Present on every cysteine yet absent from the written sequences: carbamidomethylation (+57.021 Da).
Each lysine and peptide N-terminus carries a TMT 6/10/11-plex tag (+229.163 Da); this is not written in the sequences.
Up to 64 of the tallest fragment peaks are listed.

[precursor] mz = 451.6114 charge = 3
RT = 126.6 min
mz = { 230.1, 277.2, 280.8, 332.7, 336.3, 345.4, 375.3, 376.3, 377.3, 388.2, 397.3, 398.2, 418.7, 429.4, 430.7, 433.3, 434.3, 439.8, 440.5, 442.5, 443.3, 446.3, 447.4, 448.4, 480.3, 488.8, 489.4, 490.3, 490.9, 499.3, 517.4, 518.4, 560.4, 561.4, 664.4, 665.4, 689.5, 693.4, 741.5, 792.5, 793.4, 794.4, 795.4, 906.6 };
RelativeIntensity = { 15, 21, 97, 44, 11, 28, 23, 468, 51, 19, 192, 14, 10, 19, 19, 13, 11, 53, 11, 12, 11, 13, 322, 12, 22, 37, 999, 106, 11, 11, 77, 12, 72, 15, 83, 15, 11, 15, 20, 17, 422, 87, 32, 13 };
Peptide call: SSLFELAK (99%)
Modifications: only the fixed ones
Elemental formula: C57[13C]8H107N11[15N]2O17
Theoretical neutral mass: 1351.8117 Da
Mass error: +0.5 ppm
Bond coverage: 5 of 7
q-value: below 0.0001
Protein's organism: Homo sapiens
Measured neutral mass: 1351.812 Da
Peak assignments:
y1 +K	376.3
y2 +A	447.4
y3 +L	560.4
y3++	280.8
y4 +E	689.5
y4++	345.4
b3 +SSL	517.4
b4 +F	664.4
b4++	332.7
b5 +E	793.4
b5++	397.3
b7-H2O++	480.3
a3 or b7++	489.4
y1 iso1	377.3
y2 iso1	448.4
b3 iso1	518.4
y3 iso1	561.4
b4 iso1	665.4
b5 iso1	794.4

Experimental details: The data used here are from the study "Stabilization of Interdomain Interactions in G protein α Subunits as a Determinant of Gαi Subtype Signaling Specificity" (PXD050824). The sample under study is from Homo sapiens. On-bead tryptic digestion of proximity-labeled proteins, TMT 11-plex labeling, high-pH reversed-phase fractionation into eight fractions; nanoLC C18 50 cm, Orbitrap Fusion with multinotch SPS-MS3 quantitation. Proteolysis: trypsin. The fragmentation method was CID, and the measurements were made on Orbitrap Fusion. MS2 resolution: low (0.5 m/z tolerance).